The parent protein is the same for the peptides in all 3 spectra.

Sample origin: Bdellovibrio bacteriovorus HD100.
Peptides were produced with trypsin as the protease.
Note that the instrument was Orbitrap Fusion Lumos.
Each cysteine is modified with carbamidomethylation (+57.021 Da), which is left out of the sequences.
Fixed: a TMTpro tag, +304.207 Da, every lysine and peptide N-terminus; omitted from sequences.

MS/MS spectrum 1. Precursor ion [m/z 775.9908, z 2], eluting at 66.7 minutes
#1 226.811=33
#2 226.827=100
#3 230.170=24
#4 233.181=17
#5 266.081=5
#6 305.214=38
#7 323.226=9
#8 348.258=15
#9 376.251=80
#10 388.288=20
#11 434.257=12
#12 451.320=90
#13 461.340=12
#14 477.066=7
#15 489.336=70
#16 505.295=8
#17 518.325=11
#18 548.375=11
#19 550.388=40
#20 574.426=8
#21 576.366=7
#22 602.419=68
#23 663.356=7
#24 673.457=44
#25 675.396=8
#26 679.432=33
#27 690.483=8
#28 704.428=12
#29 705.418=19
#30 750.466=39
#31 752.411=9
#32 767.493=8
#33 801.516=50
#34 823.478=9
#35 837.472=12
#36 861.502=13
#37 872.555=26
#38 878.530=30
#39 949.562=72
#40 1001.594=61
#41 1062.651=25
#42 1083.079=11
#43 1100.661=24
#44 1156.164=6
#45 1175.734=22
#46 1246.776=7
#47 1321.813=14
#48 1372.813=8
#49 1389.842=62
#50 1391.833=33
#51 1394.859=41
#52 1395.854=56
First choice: ALLAQAEVK (confidence 99%)
Labelled peaks: tag ion at 305.214; a1 at 348.258; b1 at 376.251; y1 at 451.320; a2 at 461.340; b2 at 489.336; y2 at 550.388; a3 at 574.426; b3 at 602.419; b4 at 673.457; y3 at 679.432; y4 at 750.466; b5 at 801.516; y5-NH3 at 861.502; b6 at 872.555; y5 at 878.530; y6 at 949.562; b7 at 1001.594; y7 at 1062.651; b8 at 1100.661; y8 at 1175.734

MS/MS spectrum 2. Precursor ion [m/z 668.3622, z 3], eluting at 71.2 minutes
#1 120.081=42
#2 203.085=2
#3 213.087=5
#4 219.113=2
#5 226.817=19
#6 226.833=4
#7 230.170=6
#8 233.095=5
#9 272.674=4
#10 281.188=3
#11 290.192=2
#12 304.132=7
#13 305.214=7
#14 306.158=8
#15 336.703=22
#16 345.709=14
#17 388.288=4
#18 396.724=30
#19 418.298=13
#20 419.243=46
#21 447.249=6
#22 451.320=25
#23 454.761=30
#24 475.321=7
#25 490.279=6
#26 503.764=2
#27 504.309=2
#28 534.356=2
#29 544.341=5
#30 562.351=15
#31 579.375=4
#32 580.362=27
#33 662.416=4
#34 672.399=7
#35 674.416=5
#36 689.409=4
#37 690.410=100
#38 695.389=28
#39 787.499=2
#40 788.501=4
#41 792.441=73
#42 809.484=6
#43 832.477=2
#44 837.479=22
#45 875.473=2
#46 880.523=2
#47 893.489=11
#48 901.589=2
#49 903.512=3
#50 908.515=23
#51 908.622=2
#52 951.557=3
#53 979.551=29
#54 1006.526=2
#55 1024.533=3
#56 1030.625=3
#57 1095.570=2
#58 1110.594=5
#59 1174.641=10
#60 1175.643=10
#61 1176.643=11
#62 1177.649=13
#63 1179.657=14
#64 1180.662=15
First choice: LGSQFAAMTPDEK (confidence 99%)
Labelled peaks: F immonium at 120.081; AM internal at 203.085; PD internal at 213.087; FA internal at 219.113; MT internal at 233.095; AMT internal at 304.132; tag ion at 305.214; y4++ at 396.724; b1 at 418.298; y5++ at 447.249; y1 at 451.320; b2 at 475.321; y6-H2O++ at 503.764; a3 at 534.356; b3-H2O at 544.341; b3 at 562.351; y2 at 580.362; a4 at 662.416; b4-H2O at 672.399; b4 at 690.410; y3 at 695.389; y4 at 792.441; a5 at 809.484; b5 at 837.479; y5-H2O at 875.473; a6 at 880.523; y5 at 893.489; b6 at 908.515; a7 at 951.557; b7 at 979.551; y6-H2O at 1006.526; y6 at 1024.533; y7 at 1095.570; b8 at 1110.594

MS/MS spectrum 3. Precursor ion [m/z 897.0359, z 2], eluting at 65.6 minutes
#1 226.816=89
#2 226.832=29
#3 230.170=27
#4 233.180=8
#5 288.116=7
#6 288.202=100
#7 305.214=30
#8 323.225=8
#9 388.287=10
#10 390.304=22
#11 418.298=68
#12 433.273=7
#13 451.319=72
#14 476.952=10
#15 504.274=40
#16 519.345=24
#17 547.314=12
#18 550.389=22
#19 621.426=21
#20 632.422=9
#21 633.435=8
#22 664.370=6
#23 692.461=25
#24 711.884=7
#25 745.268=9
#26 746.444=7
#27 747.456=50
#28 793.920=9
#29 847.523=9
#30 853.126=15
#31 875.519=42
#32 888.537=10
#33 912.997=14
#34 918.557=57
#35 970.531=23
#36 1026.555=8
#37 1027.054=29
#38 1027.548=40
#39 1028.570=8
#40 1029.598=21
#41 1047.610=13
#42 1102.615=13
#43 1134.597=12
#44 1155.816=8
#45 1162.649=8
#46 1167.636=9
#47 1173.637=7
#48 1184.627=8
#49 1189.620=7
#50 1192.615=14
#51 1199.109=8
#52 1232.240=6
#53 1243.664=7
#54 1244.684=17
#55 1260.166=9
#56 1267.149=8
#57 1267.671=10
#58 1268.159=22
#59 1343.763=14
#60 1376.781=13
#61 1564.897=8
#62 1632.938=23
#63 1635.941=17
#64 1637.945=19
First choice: ITLDQPEAAVK (confidence 99%)
Labelled peaks: tag ion at 305.214; a1 at 390.304; b1 at 418.298; y1 at 451.319; b2 at 519.345; y2 at 550.389; y3 at 621.426; y4 at 692.461; b4 at 747.456; a5 at 847.523; b5 at 875.519; y6 at 918.557; y7-NH3 at 1029.598

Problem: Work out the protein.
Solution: DNA 3'-5' helicase (Bd3139, Q6MIL6).

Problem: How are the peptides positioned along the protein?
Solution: ITLDQPEAAVK (303-313), LGSQFAAMTPDEK (405-417), ALLAQAEVK (571-579).

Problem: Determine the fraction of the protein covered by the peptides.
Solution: The peptides include 33 of the 1007 residues of the protein (3%).